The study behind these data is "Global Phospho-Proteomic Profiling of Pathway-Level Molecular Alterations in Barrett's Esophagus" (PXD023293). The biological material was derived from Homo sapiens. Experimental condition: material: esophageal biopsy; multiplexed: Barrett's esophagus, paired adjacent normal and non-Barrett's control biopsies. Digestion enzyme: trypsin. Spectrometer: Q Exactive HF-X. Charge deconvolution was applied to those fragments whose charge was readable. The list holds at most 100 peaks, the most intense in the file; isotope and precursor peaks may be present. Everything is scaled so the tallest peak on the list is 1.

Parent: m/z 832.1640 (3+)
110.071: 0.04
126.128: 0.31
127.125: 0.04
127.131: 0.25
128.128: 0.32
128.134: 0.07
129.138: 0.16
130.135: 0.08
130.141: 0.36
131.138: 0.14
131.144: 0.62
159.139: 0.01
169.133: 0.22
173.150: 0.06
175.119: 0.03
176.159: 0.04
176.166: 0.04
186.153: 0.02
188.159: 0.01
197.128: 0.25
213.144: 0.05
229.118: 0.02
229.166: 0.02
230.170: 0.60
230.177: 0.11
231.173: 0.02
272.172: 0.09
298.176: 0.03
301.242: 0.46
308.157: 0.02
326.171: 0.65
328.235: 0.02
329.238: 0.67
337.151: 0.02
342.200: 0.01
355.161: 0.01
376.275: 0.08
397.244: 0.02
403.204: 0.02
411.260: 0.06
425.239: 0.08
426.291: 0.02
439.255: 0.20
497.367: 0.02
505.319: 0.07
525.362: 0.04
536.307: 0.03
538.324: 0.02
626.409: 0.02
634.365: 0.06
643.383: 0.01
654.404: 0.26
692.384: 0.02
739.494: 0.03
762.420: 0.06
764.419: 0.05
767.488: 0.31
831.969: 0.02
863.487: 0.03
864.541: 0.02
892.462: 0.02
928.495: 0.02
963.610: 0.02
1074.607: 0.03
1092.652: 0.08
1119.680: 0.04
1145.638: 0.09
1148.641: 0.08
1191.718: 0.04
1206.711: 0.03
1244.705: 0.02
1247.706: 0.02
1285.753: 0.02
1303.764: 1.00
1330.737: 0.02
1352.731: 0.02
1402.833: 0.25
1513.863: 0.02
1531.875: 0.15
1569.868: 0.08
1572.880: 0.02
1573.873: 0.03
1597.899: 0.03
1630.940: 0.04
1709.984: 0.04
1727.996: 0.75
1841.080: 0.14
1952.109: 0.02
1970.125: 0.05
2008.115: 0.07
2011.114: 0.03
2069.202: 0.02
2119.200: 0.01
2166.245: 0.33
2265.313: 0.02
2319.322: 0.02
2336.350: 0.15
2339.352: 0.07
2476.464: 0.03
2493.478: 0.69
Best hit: [TMT6plex]-VPVELPVEVPSK[TMT6plex]QEEK[TMT6plex]
Conf.: 99%
Mods: a TMT 6/10/11-plex tag on the N-terminus, a TMT 6/10/11-plex tag on K12 and a TMT 6/10/11-plex tag on K16
Chemical formula: C105[13C]12H195N22[15N]3O33
Precursor error: +1.6 ppm
Intensity explained: 80%
Bonds covered: 15 of 15
Protein match: Involucrin (IVL, P07476)
Position in protein: 47-62
Organism: Homo sapiens
Interpreted peaks: y_7 = 1303.764, y_11 = 1727.996, b_1 = 329.238, internal PVE = 326.171, reporter ion = 131.144, intact tag = 230.170, a_1 = 301.242, reporter ion = 130.141, y_15 = 2166.245, reporter ion = 128.128, b_5 = 767.488, reporter ion = 126.128, b_4 = 654.404, reporter ion = 127.131, y_8 = 1402.833, internal PV = 197.128, internal PV-CO = 169.133, internal PVEL = 439.255, reporter ion = 129.138, y_9 = 1531.875, reporter ion = 131.138, y_12 = 1841.080, b_8 = 1092.652, y_1 = 376.275, internal PVEV = 425.239, reporter ion = 130.135, reporter ion = 128.134, y_2 = 505.319, y_3 = 634.365, y_4 = 762.420, y_13 = 1970.125, y_10 = 1630.940, reporter ion = 127.125, y_5 = 1119.680, b_3 = 525.362, y_11-H2O = 1709.984, b_9 = 1191.718, y_6 = 1206.711, internal PVELP = 536.307, a_5 = 739.494, a_4 = 626.409, intact tag iso1 = 231.173, b_7 = 963.610, y_9-H2O = 1513.863, internal PSK[TMT6plex]QEE = 928.495, b_2 = 426.291, y_14 = 2069.202, b_6 = 864.541, a_3 = 497.367, internal VE = 229.118, y_7-H2O = 1285.753, y_13-H2O = 1952.109, b_15 = 2119.200, y_7-H2O^2+ = 643.383